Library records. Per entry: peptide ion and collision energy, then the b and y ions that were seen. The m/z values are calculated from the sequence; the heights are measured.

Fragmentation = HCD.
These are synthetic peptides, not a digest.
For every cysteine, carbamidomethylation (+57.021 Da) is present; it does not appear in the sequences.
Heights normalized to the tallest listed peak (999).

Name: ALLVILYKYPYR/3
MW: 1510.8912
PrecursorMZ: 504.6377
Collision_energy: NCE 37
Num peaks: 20
175.119 286 y1
185.128 435 b2
218.121 11 y3(2+)
298.213 103 b3
338.182 37 y2
363.700 93 y5(2+)
397.281 29 b4
435.235 597 y3
445.232 110 y6(2+)
501.774 157 y7(2+)
510.365 8 b5
558.316 171 y8(2+)
598.298 837 y4
607.850 80 y9(2+)
664.392 61 y10(2+)
726.393 719 y5
889.457 999 y6
1002.541 663 y7
1115.625 309 y8
1214.693 34 y9

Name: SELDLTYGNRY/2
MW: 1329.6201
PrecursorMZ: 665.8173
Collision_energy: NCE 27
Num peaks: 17
182.081 25 y1
217.082 734 b2
330.166 166 b3
338.182 29 y2
443.725 11 y7(2+)
445.193 328 b4
452.225 48 y3
509.247 386 y4
557.780 47 y9(2+)
558.277 86 b5
659.325 47 b6
672.310 672 y5
773.358 999 y6
822.388 17 b7
886.442 440 y7
1001.469 651 y8
1114.553 372 y9

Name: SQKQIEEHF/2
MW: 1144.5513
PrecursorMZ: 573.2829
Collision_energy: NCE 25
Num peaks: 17
166.086 31 y1
216.098 648 b2
303.145 283 y2
344.193 125 b3
432.188 252 y3
465.738 770 y7(2+)
472.251 237 b4
490.743 999 b8(2+)
529.767 78 y8(2+)
561.230 329 y4
585.336 193 b5
674.314 411 y5
714.378 137 b6
802.373 621 y6
843.421 212 b7
930.468 958 y7
980.480 45 b8

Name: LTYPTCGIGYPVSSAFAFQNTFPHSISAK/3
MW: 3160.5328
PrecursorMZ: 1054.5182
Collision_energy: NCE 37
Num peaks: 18
147.113 161 y1
215.139 134 b2
218.150 74 y2
305.182 276 y3
370.208 30 y7(2+)
418.266 95 y4
505.298 245 y5
642.357 152 y6
739.410 999 y7
886.478 155 y8
963.460 80 b9
987.526 115 y9
1101.569 195 y10
1126.524 102 b10
1213.611 84 y23(2+)
1229.627 34 y11
1376.696 109 y12
1447.733 99 y13

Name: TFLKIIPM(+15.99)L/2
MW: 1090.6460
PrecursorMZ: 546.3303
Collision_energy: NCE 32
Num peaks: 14
132.102 94 y1
249.123 416 b2
279.137 171 y2
362.207 105 b3
376.190 999 y3
407.265 126 b7(2+)
489.274 41 y4
490.302 113 b4
603.386 390 b5
716.471 520 b6
730.453 55 y6
813.523 24 b7
843.537 163 y7
960.559 81 b8

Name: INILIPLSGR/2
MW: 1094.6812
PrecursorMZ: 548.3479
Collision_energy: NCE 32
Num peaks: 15
175.119 16 y1
228.134 710 b2
232.140 8 y2
265.158 25 y5(2+)
319.172 16 y3
321.700 10 y6(2+)
341.218 475 b3
432.257 13 y4
454.302 156 b4
529.309 999 y5
567.386 16 b5
642.393 346 y6
755.477 394 y7
868.561 190 y8
982.604 43 y9

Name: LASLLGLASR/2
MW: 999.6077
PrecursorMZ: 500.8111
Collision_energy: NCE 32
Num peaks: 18
175.119 40 y1
185.128 293 b2
262.151 39 y2
272.160 228 b3
308.692 30 y6(2+)
333.188 104 y3
365.235 2 y7(2+)
385.245 82 b4
446.272 98 y4
498.329 17 b5
503.294 999 y5
555.350 8 b6
616.378 701 y6
729.462 153 y7
739.471 24 b8
816.494 697 y8
826.503 8 b9
887.531 192 y9

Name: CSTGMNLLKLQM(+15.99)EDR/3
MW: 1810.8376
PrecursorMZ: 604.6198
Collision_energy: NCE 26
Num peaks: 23
175.119 58 y1
248.070 229 b2
290.146 43 y2
349.118 72 b3
404.187 12 y6(2+)
406.139 12 b4
419.188 13 y3
468.234 95 y7(2+)
524.776 101 y8(2+)
566.224 58 y4
581.318 81 y9(2+)
638.340 289 y10(2+)
651.223 11 b6
694.282 95 y5
703.860 128 y11(2+)
732.371 525 y12(2+)
764.307 36 b7
782.895 999 y13(2+)
807.367 139 y6
826.411 325 y14(2+)
877.391 13 b8
935.461 83 y7
1048.546 31 y8

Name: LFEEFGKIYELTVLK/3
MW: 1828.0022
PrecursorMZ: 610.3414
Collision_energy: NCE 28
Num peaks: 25
147.113 47 y1
260.197 65 y2
261.160 275 b2
359.265 21 y3
390.202 41 b3
433.255 17 y7(2+)
460.313 39 y4
489.797 6 y8(2+)
519.245 26 b4
553.845 13 y9(2+)
573.397 51 y5
582.355 74 y10(2+)
655.890 167 y11(2+)
666.313 14 b5
702.440 67 y6
720.411 202 y12(2+)
723.335 8 b6
735.879 6 b12(2+)
784.932 999 y13(2+)
851.430 28 b7
858.466 443 y14(2+)
865.503 116 y7
964.514 25 b8
978.587 53 y8
1163.703 19 y10